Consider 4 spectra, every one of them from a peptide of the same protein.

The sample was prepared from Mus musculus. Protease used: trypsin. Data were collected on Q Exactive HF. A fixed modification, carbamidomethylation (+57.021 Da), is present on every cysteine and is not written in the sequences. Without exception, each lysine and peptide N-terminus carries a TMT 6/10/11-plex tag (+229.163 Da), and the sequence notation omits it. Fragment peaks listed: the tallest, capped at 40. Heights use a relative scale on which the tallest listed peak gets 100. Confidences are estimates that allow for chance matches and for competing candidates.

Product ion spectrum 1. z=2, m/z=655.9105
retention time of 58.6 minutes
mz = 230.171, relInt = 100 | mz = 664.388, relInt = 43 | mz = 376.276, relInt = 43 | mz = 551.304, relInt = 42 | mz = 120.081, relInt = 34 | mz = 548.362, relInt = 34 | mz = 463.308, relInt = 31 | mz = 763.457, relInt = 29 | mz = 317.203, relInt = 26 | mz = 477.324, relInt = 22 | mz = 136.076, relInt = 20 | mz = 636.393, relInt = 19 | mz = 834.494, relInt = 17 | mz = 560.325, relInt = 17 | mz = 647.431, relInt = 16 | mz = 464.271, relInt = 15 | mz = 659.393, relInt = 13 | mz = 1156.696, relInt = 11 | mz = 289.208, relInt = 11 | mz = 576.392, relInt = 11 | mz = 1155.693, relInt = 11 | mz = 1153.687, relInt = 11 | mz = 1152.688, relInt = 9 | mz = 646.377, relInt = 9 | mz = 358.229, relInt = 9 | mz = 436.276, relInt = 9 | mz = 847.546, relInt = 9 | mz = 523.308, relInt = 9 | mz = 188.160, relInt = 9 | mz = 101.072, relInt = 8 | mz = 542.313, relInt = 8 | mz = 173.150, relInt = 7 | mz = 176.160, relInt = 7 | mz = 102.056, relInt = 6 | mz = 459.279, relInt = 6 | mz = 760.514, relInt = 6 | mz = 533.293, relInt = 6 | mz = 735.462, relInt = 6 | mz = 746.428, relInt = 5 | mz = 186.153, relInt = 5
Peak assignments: 376.276 -> y1, 477.324 -> y2, 548.362 -> y3, 647.431 -> y4, 760.514 -> y5, 847.546 -> y6, 317.203 -> b1, 464.271 -> b2, 551.304 -> b3, 664.388 -> b4, 763.457 -> b5, 834.494 -> b6, 533.293 -> b3-H2O, 646.377 -> b4-H2O, 289.208 -> a1, 436.276 -> a2, 523.308 -> a3, 636.393 -> a4, 735.462 -> a5, 120.081 -> imm. F, 230.171 -> whole tag
Rank 1: SFSLVATK
Certainty: secure
Another precursor seems to contribute: QTTVSNSQQAYQEAFEISK (4+), giving 459.279 -> b2, 463.308 -> y2, 560.325 -> b3, 576.392 -> y3, 659.393 -> b4, 746.428 -> b5

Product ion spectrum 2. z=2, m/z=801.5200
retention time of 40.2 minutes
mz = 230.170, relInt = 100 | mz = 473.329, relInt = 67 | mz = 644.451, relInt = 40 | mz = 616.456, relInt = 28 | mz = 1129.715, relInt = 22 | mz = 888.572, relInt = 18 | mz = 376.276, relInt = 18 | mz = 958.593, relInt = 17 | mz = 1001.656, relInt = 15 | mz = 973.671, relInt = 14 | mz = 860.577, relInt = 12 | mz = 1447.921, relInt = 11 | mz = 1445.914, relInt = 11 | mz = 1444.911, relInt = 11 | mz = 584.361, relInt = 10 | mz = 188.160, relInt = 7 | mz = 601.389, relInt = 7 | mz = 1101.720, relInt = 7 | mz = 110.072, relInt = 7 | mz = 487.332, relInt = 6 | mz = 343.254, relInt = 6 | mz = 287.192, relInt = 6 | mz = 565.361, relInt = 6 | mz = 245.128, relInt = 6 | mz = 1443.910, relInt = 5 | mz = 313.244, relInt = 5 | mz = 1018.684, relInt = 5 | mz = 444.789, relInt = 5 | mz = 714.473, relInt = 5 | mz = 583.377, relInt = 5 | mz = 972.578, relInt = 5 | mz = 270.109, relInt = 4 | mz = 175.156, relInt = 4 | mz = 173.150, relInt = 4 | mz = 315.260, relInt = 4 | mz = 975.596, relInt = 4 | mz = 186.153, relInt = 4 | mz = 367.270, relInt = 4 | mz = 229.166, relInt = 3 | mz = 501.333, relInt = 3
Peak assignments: 376.276 -> y1, 473.329 -> y2, 601.389 -> y3, 714.473 -> y4, 958.593 -> y6, 287.192 -> b1, 644.451 -> b2, 888.572 -> b4, 444.789 -> b4++, 1001.656 -> b5, 501.333 -> b5++, 1129.715 -> b6, 565.361 -> b6++, 583.377 -> y3-H2O, 584.361 -> y3-NH3, 616.456 -> a2, 860.577 -> a4, 1101.720 -> a6, 245.128 -> internal PF, 230.170 -> whole tag
Rank 1: GKPFIQPK
Certainty: probable

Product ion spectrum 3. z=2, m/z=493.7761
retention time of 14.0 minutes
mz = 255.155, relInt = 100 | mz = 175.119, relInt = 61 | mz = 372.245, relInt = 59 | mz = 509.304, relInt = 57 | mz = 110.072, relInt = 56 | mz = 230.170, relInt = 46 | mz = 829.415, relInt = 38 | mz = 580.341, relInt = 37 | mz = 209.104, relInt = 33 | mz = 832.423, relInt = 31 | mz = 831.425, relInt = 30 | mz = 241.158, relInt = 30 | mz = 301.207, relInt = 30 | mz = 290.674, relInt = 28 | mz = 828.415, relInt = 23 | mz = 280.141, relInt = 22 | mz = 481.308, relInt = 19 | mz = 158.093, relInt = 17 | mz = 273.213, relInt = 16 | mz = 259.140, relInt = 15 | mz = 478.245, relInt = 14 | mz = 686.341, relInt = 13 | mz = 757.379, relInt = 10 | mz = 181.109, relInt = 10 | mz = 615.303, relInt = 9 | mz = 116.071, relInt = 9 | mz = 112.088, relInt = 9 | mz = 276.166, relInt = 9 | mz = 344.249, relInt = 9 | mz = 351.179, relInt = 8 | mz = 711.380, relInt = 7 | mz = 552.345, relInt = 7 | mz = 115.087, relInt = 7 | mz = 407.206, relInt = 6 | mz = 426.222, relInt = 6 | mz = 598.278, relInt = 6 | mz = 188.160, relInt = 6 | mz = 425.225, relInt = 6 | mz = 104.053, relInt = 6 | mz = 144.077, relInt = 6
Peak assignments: 175.119 -> y1, 276.166 -> y2, 407.206 -> y3, 478.245 -> y4, 615.303 -> y5, 686.341 -> y6, 301.207 -> b1, 372.245 -> b2, 509.304 -> b3, 580.341 -> b4, 290.674 -> b4++, 711.380 -> b5, 158.093 -> y1-NH3, 259.140 -> y2-NH3, 598.278 -> y5-NH3, 273.213 -> a1, 344.249 -> a2, 481.308 -> a3, 552.345 -> a4, 181.109 -> internal AH-CO, 209.104 -> internal AH, 280.141 -> internal AHA, 104.053 -> imm. M, 110.072 -> imm. H, 112.088 -> imm. R-NH3, 230.170 -> whole tag
Rank 1: AAHAMTR
Certainty: secure

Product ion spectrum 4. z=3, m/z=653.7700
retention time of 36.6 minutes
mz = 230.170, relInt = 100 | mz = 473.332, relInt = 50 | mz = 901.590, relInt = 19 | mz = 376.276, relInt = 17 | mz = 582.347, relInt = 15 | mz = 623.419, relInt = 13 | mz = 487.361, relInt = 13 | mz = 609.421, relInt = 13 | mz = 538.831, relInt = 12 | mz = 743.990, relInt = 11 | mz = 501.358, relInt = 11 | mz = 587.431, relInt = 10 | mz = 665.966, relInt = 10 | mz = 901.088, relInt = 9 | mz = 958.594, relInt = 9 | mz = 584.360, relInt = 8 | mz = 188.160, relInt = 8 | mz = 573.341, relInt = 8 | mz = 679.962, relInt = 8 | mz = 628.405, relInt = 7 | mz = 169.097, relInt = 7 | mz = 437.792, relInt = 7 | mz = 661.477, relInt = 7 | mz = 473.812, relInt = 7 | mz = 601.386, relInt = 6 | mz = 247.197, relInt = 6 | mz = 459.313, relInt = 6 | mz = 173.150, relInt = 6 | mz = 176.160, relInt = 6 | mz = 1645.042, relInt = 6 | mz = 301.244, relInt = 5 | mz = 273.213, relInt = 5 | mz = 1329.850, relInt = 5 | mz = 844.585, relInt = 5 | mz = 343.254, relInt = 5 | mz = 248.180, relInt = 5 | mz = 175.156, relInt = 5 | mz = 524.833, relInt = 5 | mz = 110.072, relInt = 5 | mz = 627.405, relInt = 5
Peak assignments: 376.276 -> y1, 473.332 -> y2, 601.386 -> y3, 958.594 -> y6, 587.431 -> b1, 501.358 -> b3++, 623.419 -> b5++, 679.962 -> b6++, 743.990 -> b7++, 584.360 -> y3-NH3, 230.170 -> whole tag
Rank 1: KGKPFIQPK
Certainty: secure

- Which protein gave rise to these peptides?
  Tropomodulin-4 (Tmod4, Q9JLH8).

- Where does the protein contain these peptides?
  KGKPFIQPK (93-101), GKPFIQPK (94-101), SFSLVATK (228-235), AAHAMTR (328-334).

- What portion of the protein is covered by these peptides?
  Covered residues: 24/345 (7%).